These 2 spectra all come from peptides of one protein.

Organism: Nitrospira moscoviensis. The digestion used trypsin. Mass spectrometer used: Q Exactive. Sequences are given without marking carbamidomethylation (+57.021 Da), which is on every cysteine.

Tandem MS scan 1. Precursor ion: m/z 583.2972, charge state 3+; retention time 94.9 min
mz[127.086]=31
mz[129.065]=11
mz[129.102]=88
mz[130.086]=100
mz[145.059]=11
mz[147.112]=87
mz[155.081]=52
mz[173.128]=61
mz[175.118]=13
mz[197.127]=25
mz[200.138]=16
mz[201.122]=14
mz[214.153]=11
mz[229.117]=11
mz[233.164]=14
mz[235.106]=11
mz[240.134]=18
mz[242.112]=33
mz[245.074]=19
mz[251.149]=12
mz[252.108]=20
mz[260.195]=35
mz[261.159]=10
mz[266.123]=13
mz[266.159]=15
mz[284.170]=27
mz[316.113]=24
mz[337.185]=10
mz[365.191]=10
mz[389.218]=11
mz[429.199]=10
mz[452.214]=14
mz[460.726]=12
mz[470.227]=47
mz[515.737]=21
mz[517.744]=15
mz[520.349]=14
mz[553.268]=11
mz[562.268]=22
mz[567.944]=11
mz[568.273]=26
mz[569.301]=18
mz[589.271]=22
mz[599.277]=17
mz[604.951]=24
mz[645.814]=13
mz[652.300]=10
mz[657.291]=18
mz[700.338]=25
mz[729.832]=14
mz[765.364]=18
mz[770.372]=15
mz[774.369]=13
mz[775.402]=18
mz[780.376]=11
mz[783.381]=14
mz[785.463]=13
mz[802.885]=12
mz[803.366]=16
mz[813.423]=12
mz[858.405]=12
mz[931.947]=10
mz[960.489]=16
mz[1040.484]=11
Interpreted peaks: y1 = 147.112, y2 = 284.170, y4 = 470.227, y5 = 569.301, y6 = 700.338, y7 = 813.423, y8 = 960.489, y1-H2O = 129.102, y1-NH3 = 130.086, y2-H2O = 266.159, b6-H2O = 657.291, b7-H2O = 770.372, a2 = 214.153
Possible peptides:
#1 QLDFNGLFLMVGEHK | 99%

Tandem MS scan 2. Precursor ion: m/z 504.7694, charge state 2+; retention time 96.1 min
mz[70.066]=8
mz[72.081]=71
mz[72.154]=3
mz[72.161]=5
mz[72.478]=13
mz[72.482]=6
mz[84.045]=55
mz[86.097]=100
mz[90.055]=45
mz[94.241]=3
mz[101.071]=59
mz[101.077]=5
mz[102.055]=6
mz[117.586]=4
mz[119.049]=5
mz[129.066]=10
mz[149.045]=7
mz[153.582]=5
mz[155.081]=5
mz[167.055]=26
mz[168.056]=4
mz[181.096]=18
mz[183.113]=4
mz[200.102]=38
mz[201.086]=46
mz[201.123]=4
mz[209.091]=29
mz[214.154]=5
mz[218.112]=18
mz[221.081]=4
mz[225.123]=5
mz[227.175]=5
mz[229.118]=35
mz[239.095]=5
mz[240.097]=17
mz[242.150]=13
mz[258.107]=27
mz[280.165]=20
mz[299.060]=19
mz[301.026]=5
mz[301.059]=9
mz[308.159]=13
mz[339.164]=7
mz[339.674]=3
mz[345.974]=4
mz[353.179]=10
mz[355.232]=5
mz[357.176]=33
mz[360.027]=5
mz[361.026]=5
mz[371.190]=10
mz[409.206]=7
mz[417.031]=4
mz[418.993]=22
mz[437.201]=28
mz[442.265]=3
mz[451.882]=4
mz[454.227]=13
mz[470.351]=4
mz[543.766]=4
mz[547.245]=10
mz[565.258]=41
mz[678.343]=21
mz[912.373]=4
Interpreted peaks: y1 = 90.055, y2 = 218.112, b2 = 209.091, b3 = 308.159, b4 = 437.201, b5 = 565.258, b6 = 678.343, y2-H2O = 200.102, y2-NH3 = 201.086, b5-H2O = 547.245, a1 = 84.045, a2 = 181.096, a3 = 280.165, a4 = 409.206, VE-CO internal = 201.123, QL-CO internal = 214.154, LL internal = 227.175, VE internal = 229.118, EQ-H2O internal = 240.097, QL internal = 242.150, EQ internal = 258.107, VEQ-H2O internal = 339.164, EQL-H2O internal = 353.179, QLL internal = 355.232, VEQ internal = 357.176, EQL internal = 371.190, PVEQ internal = 454.227, Imm-P = 70.066, Imm-V = 72.081, Imm-L/I = 86.097, Imm-Q = 101.071, Imm-E = 102.055
Possible peptides:
#1 [-17.0265]-QPVEQLLQA | 99%

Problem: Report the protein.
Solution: Metallo-beta-lactamase domain-containing protein (NITMOv2_1319, A0A0K2GAX6).

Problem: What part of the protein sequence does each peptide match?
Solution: QLDFNGLFLMVGEHK (19-33), QPVEQLLQA (190-198).

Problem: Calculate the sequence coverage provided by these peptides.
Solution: Coverage 12% (24/198 residues).